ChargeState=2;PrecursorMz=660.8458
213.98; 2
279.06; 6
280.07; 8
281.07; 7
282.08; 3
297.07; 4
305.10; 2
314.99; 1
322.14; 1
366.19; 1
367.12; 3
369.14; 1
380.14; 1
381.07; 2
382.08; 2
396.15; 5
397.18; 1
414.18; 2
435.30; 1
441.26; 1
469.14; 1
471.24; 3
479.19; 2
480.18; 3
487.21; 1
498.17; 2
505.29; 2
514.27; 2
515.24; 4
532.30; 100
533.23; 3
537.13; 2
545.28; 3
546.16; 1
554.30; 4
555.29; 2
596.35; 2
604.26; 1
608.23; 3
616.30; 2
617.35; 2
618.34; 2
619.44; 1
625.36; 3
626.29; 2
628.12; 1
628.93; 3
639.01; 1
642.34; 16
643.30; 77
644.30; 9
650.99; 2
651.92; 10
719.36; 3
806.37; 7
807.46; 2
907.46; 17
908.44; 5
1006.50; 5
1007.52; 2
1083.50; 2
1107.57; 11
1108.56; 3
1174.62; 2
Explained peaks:
471.24,y5+
618.34,y6+ +M(+15.99)
719.36,y7+ +T
806.37,y8+ +S
907.46,y9+ +T
1006.50,y10+ +V
1107.57,y11+ +T
554.30,y11++
515.24,b5+
1174.62,b12+
545.28,y11-H2O++
297.07,b3-H2O+
498.17,b5-NH3+
651.92,p-H2O++
807.46,y8+ 13C
908.44,y9+ 13C
1007.52,y10+ 13C
1108.56,y11+ 13C
First choice: NVTVTSTM(+15.99)GPGIK
Assignment confidence: 75%
Alternative assignments: NVTVTSTMGP(+15.99)GIK (20%)
Protein match: Large ribosomal subunit protein uL1 (rplA, A0A7W0C0G8)
Species: Thermaerobacillus caldiproteolyticus

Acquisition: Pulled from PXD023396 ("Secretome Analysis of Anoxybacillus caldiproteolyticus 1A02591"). The biological source of the sample is Thermaerobacillus caldiproteolyticus. Culture supernatant after 12 h at 55°C in casein medium; proteins precipitated with TCA/acetone, denatured in guanidine-HCl, reduced, alkylated, trypsin digested, ZipTip C18 desalted; LC-MS/MS on LTQ Orbitrap Elite. Recorded for this sample: strain: 1A02591; material: culture supernatant (secretome); medium: casein medium (0.3% casein, 0.2% yeast extract, artificial seawater, pH 7.5); time: 12 h growth at 55°C; extract: TCA/acetone precipitated proteins, trypsin digest; genome: JAEILW000000000. Proteins were digested with trypsin. Run on LTQ Orbitrap Elite, fragmented with CID. Fragment tolerance: 0.5 m/z.